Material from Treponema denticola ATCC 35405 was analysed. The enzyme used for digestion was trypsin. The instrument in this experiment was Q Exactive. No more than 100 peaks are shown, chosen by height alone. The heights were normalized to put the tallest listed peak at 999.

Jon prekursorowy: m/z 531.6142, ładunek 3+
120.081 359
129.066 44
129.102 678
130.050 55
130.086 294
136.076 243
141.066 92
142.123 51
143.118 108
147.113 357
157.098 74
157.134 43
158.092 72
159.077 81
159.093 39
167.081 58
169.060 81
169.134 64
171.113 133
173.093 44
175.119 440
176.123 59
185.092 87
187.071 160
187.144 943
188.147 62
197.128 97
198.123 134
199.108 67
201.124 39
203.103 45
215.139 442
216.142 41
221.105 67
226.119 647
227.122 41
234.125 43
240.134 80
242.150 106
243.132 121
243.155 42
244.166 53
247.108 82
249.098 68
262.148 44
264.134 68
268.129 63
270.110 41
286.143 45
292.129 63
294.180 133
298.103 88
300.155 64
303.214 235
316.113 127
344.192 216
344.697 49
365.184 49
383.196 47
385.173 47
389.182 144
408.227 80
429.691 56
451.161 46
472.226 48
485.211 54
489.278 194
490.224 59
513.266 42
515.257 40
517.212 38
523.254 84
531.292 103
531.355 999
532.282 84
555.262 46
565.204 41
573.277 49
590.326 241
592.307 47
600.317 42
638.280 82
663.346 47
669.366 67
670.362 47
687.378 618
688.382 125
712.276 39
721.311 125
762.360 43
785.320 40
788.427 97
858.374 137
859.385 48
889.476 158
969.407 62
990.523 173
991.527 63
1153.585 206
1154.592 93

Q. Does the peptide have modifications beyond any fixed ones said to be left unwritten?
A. No, none.

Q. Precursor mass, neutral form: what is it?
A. 1591.821 Da, where the mass equals 3 times (m/z − 1.00728).

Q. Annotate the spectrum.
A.
m/z 136.076: Y immonium
m/z 158.092: y1-NH3
m/z 175.119: y1
m/z 176.123: y1 isotope
m/z 187.144: a2
m/z 188.147: a2 isotope
m/z 197.128: b2-H2O
m/z 215.139: b2
m/z 216.142: b2 isotope
m/z 294.180: b3-H2O
m/z 300.155: internal-TTP
m/z 303.214: y2
m/z 344.192: y6 2+
m/z 344.697: y6 2+ isotope
m/z 385.173: internal-PTGE
m/z 389.182: internal-PQY
m/z 489.278: y4
m/z 513.266: internal-PTGEK
m/z 590.326: y5
m/z 669.366: y6-H2O
m/z 687.378: y6
m/z 688.382: y6 isotope
m/z 788.427: y7
m/z 889.476: y8
m/z 990.523: y9
m/z 991.527: y9 isotope
m/z 1153.585: y10
m/z 1154.592: y10 isotope

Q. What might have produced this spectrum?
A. TLPQYTTTPTGEKR, firm

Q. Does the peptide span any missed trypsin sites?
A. 1 (after K13).

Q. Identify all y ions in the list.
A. y1, y2, y4, y5, y6, y7, y8, y9 and y10.

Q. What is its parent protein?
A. Phosphohexose mutase family protein (TDE_0864, Q73PD5), residues 480 to 493.

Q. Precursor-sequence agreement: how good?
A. Compared with the calculated m/z (531.6141), the error amounts to +0.1 ppm.